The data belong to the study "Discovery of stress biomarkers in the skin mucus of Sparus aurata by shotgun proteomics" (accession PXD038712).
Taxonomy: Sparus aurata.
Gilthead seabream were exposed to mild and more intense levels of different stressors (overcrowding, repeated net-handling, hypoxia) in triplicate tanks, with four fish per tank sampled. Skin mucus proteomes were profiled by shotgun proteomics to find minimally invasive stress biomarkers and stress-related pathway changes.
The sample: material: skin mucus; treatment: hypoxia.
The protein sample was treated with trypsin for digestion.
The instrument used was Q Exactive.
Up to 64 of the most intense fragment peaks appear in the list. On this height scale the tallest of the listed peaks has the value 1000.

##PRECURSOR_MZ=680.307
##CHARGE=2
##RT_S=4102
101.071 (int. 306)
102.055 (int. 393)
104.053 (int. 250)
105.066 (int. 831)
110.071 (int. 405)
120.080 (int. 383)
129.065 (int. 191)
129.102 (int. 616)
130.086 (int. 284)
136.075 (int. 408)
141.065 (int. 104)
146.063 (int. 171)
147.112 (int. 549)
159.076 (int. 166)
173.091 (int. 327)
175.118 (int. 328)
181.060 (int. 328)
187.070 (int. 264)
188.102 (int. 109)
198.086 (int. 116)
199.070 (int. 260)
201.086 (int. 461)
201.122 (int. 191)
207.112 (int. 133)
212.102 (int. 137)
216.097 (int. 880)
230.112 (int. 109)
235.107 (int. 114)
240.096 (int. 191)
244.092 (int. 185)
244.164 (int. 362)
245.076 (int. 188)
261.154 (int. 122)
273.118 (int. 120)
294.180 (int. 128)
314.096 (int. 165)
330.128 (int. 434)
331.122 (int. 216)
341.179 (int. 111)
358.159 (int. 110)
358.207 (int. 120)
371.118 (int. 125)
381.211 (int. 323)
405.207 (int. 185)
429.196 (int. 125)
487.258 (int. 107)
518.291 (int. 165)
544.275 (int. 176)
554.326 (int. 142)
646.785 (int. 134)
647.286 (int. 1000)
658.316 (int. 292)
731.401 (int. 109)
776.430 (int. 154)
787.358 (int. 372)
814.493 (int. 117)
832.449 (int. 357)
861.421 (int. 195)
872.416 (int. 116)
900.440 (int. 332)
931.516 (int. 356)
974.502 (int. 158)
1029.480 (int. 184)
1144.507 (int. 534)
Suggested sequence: SQDELENYSFK
Reliability: 99%
Modifications: none
Calculated mass: 1358.5990 Da
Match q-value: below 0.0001
Protein match: Epidermal growth factor receptor kinase substrate 8-like protein 1 (LOC115571062, A0A671W3Y2)
Protein's organism: Sparus aurata
Measured neutral mass: 1358.599 Da
Residues the ladder does not order: S1-Q2
Peaks accounted for:
147.112: y(1)
294.180: y(2)
381.211: y(3)
544.275: y(4)
658.316: y(5)
787.358: y(6)
900.440: y(7)
1029.480: y(8)
1144.507: y(9)
216.097: b(2)
331.122: b(3)
129.102: y(1)-H2O
130.086: y(1)-NH3
198.086: b(2)-H2O
199.070: b(2)-NH3
314.096: b(3)-NH3
188.102: a(2)
358.159: int DEL
101.071: imm Q
102.055: imm E
120.080: imm F
136.075: imm Y